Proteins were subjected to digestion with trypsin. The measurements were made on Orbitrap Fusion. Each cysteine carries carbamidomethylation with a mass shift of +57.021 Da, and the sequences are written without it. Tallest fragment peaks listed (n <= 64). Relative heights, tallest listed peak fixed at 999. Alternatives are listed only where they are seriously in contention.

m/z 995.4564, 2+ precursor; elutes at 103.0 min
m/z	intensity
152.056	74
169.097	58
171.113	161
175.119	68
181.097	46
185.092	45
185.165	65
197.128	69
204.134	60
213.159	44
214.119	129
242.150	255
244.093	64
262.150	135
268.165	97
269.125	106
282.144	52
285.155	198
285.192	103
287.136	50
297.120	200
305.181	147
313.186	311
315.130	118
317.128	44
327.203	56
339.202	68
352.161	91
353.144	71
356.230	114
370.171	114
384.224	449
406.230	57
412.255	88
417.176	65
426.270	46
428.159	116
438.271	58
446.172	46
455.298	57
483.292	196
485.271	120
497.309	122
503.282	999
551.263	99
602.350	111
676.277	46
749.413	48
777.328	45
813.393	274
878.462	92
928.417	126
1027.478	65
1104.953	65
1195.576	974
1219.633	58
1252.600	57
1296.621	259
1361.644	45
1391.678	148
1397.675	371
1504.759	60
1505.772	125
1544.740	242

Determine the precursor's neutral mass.
1988.898 Da, calculated as (m/z − 1.00728) × 2.

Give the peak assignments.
[(175.12, "y(1) +R"), (262.15, "y(2) +S"), (551.26, "y(5) +GMT"), (813.39, "y(7) +YV"), (928.42, "y(8) +D"), (1027.48, "y(9) +V"), (1195.58, "y(11) +PA"), (1296.62, "y(12) +T"), (1397.68, "y(13) +T"), (1544.74, "y(14) +F"), (244.09, "b(3) +EGG"), (315.13, "b(4) +A"), (446.17, "b(5) +M"), (297.12, "b(4)-H2O"), (428.16, "b(5)-H2O"), (676.28, "b(7)-H2O"), (777.33, "b(8)-H2O"), (287.14, "a(4)"), (268.17, "PAV internal"), (317.13, "GGAM internal")]

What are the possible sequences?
{"EGGAMFTTPAVDYVGMTSR": 0.99}
Probable second peptide in the scan: AVAAAVLGDGNAVEFVPTTGK, charge 2, m/z 994.03; its peaks: b(2) 171.11, y(2) 204.13, b(3) 242.15, y(3) 305.18, b(4) 313.19, b(5) 384.22, y(4) 406.23, b(6) 483.29, y(5) 503.28, y(6) 602.35, y(8) 878.46, y(12) 1219.63, y(14) 1391.68, y(15) 1504.76